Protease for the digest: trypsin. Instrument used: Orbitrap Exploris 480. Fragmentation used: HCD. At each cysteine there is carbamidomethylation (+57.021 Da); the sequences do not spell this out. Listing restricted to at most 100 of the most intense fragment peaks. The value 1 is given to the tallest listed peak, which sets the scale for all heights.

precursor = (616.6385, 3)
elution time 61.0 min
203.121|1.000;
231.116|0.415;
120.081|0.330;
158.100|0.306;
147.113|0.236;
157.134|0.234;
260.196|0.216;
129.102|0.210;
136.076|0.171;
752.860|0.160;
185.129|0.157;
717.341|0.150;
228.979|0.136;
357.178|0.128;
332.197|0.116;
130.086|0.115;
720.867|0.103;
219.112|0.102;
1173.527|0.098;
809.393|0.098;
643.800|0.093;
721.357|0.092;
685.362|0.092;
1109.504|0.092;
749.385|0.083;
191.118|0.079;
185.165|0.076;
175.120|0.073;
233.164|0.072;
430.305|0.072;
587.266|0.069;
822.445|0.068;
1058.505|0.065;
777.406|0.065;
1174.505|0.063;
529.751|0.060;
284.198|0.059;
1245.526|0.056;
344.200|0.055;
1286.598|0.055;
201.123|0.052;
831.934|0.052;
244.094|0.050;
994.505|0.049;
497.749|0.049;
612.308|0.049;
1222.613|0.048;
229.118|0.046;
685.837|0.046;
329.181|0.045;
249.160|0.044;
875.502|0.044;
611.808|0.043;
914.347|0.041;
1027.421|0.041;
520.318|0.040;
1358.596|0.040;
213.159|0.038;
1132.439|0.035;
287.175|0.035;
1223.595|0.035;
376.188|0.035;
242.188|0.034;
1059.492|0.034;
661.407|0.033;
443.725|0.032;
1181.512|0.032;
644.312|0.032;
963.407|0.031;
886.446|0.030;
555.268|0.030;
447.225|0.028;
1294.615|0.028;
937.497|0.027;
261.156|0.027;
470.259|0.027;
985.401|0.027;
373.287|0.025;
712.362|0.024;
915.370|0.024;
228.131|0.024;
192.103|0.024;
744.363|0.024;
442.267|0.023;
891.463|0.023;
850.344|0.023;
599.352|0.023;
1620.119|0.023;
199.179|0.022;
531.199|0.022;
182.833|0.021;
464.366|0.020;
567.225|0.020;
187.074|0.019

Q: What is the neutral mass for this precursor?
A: Take the m/z, subtract 1.00728, multiply what remains by 3, and you get 1846.894 Da.

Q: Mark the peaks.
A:
* 203.121 = a2
* 231.116 = b2
* 120.081 = F immonium
* 147.113 = y1
* 157.134 = internal IA-CO
* 260.196 = y2
* 129.102 = y1-H2O
* 752.860 = y14++
* 185.129 = internal IA
* 717.341 = y13++
* 332.197 = internal IAF
* 130.086 = y1-NH3
* 219.112 = internal AF
* 1173.527 = y11
* 809.393 = y15++
* 643.800 = y12++
* 749.385 = y7
* 191.118 = internal AF-CO
* 185.165 = internal VI-CO
* 587.266 = y11++
* 822.445 = y8-CH4SO
* 1058.505 = y10
* 777.406 = y15-CH4SO++
* 529.751 = y10++
* 284.198 = internal VIA
* 344.200 = b3
* 1286.598 = y12
* 201.123 = internal LD-CO
* 497.749 = y10-CH4SO++
* 612.308 = y12-CH4SO++ isotope
* 1222.613 = y12-CH4SO
* 229.118 = internal LD
* 611.808 = y12-CH4SO++
* 520.318 = y4
* 213.159 = internal VI
* 376.188 = internal FLD
* 242.188 = y2-H2O
* 443.725 = y8++
* 886.446 = y8
* 555.268 = y11-CH4SO++
* 447.225 = internal AFLD
* 373.287 = y3

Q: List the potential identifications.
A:
1) MVIAFLDGDHGGDM[+15.9949]ILK [secure, 99%]

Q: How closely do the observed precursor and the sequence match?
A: From the calculated m/z, 616.6392, an error of -1.1 ppm follows.